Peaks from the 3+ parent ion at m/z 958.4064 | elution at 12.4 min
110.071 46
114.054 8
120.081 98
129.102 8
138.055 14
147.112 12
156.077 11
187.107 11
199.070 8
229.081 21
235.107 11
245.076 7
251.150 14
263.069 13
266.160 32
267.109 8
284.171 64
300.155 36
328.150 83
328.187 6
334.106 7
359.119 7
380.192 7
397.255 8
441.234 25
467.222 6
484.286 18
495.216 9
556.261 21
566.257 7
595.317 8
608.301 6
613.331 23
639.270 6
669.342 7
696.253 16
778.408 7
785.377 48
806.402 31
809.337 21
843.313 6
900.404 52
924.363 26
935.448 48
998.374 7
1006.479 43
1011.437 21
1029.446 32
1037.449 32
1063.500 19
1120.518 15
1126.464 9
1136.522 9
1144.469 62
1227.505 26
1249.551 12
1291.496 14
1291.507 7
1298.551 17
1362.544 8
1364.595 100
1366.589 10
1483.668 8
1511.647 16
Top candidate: (+42.01)-ADVLDLHEAGGEDFAM(+15.99)DEDGDESIHK 99%
Precursor mass error: -0.3 ppm | Intensity explained: 84% | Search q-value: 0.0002 | Observed mass: 2872.197 Da | Stretches of unproven order: E12-D13, G20-D21
Interpreted peaks: 147.11 is y1, 284.17 is y2, 397.26 is y3, 484.29 is y4, 613.33 is y5, 785.38 is y7, 900.40 is y8, 1029.45 is y9, 1144.47 is y10, 1291.51 is y11, 1362.54 is y12, 114.05 is b1, 229.08 is b2, 328.15 is b3, 441.23 is b4, 556.26 is b5, 669.34 is b6, 806.40 is b7, 935.45 is b8, 1006.48 is b9, 1063.50 is b10, 1120.52 is b11, 1364.60 is b13, 1511.65 is b14, 129.10 is y1-H2O, 266.16 is y2-H2O, 595.32 is y5-H2O, 1011.44 is y9-H2O, 1126.46 is y10-H2O, 1227.51 is y11-CH4SO, 1298.55 is y12-CH4SO, 300.16 is a3, 778.41 is a7, 1483.67 is a14, 245.08 is internal ED, 251.15 is internal LH, 263.07 is internal M(+15.99)D, 267.11 is internal HE, 328.19 is internal DVL, 334.11 is internal AM(+15.99)D, 359.12 is internal GGED, 380.19 is internal LHE, 467.22 is internal ESIH, 495.22 is internal DLHE, 110.07 is immonium H, 120.08 is immonium F

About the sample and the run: The digesting enzyme was trypsin. The mass spectrometer used for acquisition was Orbitrap Fusion Lumos.